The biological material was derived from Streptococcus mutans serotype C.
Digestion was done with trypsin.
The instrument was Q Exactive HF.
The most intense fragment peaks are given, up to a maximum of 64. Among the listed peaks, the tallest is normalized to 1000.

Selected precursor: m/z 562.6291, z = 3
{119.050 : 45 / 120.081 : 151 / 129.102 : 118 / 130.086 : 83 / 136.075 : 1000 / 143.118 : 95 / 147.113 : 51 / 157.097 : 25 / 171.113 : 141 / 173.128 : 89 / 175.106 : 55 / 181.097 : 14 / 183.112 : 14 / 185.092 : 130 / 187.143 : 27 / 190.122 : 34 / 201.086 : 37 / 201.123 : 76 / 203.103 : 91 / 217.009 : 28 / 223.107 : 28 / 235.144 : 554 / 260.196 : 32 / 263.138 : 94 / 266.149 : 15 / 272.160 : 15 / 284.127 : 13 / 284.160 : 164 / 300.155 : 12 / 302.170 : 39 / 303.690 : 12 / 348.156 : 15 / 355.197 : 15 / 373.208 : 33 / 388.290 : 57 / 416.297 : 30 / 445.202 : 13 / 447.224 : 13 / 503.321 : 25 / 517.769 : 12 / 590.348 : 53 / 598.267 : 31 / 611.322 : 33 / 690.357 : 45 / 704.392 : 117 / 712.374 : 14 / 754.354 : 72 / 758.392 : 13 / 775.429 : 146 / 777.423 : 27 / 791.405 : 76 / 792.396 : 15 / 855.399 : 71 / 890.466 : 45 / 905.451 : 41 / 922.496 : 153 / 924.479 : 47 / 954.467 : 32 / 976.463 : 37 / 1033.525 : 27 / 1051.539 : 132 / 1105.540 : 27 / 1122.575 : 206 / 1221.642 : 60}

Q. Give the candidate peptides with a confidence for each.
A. {"YVTTVAEFANSDKIK": "very high, 99%"}

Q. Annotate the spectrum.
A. imm(F) at 120.081 | y1-18 at 129.102 | y1-17 at 130.086 | imm(Y) at 136.075 | int(VA-28) at 143.118 | y1 at 147.113 | int(VA) at 171.113 | int(VT-28) at 173.128 | int(TT-28) at 175.106 | int(VT-18) at 183.112 | int(TT-18) at 185.092 | int(AE) at 201.086 | int(VT) at 201.123 | int(TT) at 203.103 | a2 at 235.144 | y2 at 260.196 | b2 at 263.138 | int(TVA) at 272.160 | int(VTT-18) at 284.160 | int(VAE) at 300.155 | int(VTT) at 302.170 | int(AEF) at 348.156 | int(TTVA) at 373.208 | y3 at 388.290 | int(NSDK) at 445.202 | b4-18 at 447.224 | y4 at 503.321 | y5 at 590.348 | y11^2+ at 611.322 | y6 at 704.392 | y13^2+ at 712.374 | y7 at 775.429 | y8 at 922.496 | y9-18 at 1033.525 | y9 at 1051.539 | y10-17 at 1105.540 | y10 at 1122.575 | y11 at 1221.642

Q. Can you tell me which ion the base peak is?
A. m/z 136.075 represents imm(Y), namely the immonium ion of tyrosine.

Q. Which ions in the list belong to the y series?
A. y1, y2, y3, y4, y5, y6, y7, y8, y9, y10, y11 and y13.

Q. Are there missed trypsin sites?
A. Cleavage did not occur after K13; the total is 1.

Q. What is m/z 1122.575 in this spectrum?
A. The ion observed at m/z 1122.575 is y10. It represents the last 10 residues (AEFANSDKIK), charge 1+.